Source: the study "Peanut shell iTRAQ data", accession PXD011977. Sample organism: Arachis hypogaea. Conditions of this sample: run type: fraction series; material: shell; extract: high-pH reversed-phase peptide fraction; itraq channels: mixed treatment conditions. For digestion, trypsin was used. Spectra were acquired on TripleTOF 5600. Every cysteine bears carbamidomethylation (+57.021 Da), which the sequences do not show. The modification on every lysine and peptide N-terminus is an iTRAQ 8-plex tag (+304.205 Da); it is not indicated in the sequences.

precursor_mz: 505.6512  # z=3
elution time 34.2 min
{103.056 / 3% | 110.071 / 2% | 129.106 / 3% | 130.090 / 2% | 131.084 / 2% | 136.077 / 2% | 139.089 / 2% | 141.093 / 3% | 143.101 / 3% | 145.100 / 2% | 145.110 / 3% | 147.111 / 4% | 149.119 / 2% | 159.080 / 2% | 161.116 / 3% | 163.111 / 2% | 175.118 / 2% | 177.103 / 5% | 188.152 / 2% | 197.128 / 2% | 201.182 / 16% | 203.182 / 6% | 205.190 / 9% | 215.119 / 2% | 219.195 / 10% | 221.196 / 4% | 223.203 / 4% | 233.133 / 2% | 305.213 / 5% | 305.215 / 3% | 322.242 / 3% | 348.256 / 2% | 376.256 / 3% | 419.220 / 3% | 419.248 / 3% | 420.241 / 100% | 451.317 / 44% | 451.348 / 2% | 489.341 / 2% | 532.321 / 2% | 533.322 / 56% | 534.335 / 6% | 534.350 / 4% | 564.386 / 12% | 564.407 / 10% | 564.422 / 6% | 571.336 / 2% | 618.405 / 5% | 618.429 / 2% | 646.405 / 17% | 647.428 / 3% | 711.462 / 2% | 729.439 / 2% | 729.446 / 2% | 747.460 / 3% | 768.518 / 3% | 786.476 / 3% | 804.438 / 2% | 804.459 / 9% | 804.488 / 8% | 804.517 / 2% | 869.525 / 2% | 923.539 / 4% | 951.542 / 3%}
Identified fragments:
mz,ion
451.317,y1
564.407,y2
711.462,y3
869.525,y5
420.241,b1
533.322,b2
646.405,b3
747.460,b4
804.488,b5
951.542,b6
729.446,b4-H2O
786.476,b5-H2O
618.405,a3
305.213,whole tag
Possible identities:
1. DLITGFLK (0.99)
Mods: only the fixed ones | Calculated monoisotopic mass: 1513.9329 Da | Mass error: -0.8 ppm | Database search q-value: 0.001 | Measured neutral mass: 1513.932 Da | Order not shown by the fragments: none